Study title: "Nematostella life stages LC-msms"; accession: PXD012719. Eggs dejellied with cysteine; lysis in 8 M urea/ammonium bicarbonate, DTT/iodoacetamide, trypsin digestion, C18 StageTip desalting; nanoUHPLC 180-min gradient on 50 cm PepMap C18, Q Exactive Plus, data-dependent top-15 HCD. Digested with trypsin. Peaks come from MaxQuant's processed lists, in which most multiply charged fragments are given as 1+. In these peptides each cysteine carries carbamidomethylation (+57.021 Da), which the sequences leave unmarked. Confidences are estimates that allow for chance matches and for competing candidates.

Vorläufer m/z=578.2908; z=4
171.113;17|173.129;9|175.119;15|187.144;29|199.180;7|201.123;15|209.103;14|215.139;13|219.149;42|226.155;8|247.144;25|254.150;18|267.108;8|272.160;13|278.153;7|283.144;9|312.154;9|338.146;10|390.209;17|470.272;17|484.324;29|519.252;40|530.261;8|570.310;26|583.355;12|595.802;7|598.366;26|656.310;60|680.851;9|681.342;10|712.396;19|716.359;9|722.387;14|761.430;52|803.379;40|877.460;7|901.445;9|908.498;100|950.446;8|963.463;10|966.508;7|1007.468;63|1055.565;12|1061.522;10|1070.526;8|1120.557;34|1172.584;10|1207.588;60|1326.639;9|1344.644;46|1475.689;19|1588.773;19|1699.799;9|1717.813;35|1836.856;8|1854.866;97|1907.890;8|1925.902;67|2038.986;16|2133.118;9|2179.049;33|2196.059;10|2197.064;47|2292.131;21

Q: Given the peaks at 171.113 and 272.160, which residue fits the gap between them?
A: Observed 101.047, residue mass 101.048, matched to threonine (T).

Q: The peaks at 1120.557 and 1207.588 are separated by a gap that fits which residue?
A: The spacing of 87.031 matches serine (S), whose residue mass is 87.032.

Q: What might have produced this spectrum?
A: LGTIAHEIMHSLGFFHEQSR, probability 99%

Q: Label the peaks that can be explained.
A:
| m/z | ion |
|---|---|
| 171.113 | b2 |
| 173.129 | internal SL-CO |
| 175.119 | y1 |
| 187.144 | internal TI-CO |
| 201.123 | internal SL |
| 209.103 | internal AH |
| 215.139 | internal TI |
| 254.150 | b3-H2O |
| 267.108 | internal HE |
| 272.160 | b3 |
| 338.146 | internal AHE |
| 390.209 | y3 |
| 519.252 | y4 |
| 530.261 | y13^3 |
| 595.802 | b11^2 |
| 656.310 | y5 |
| 680.851 | b13^2 |
| 722.387 | b7 |
| 803.379 | y6 |
| 950.446 | y7 |
| 963.463 | y16^2 |
| 966.508 | b9 |
| 1007.468 | y8 |
| 1061.522 | y18-H2O^2 |
| 1070.526 | y18^2 |
| 1120.557 | y9 |
| 1172.584 | b11-H2O |
| 1207.588 | y10 |
| 1326.639 | y11-H2O |
| 1344.644 | y11 |
| 1475.689 | y12 |
| 1588.773 | y13 |
| 1699.799 | y14-H2O |
| 1717.813 | y14 |
| 1836.856 | y15-H2O |
| 1854.866 | y15 |
| 1907.890 | y16-H2O |
| 1925.902 | y16 |
| 2038.986 | y17 |
| 2179.049 | y19-H2O |
| 2197.064 | y19 |

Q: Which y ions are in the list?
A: y1, y3, y4, y5, y6, y7, y8, y9, y10, y11, y12, y13, y14, y15, y16, y17, y18 and y19.